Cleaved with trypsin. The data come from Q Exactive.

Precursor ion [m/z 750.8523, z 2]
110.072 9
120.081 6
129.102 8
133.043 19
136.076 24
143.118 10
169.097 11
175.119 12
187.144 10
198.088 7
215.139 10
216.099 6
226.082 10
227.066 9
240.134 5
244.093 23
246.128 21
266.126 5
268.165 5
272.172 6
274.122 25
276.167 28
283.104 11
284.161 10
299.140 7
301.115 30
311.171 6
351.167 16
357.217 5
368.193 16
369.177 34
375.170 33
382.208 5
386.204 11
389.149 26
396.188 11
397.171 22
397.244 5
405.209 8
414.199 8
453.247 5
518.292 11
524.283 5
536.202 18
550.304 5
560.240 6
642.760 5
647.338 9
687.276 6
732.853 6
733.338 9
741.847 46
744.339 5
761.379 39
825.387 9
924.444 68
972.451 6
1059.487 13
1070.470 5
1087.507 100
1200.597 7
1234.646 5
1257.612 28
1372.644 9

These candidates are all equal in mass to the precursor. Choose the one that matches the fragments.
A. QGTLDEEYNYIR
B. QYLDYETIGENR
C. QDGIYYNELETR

QDGIYYNELETR, option C. The number of matched b and y ions is 2 for A, 3 for B and 14 for C.

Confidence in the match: 99%
Identified fragments:
  1087.507 y8
  924.444 y7
  741.847 p-H2O 2+
  761.379 y6
  301.115 b3
  276.167 y2
  1257.612 y10
  136.076 immonium Y
  244.093 b2
  397.171 b4-NH3
  175.119 y1
  518.292 y4
  283.104 b3-H2O
  386.204 a4
  396.188 b4-H2O
  226.082 b2-H2O
  227.066 b2-NH3
  1372.644 y11
  647.338 y5
  414.199 b4
  405.209 y3
  1200.597 y9
  216.099 a2
  560.240 b5-NH3
  1070.470 y8-NH3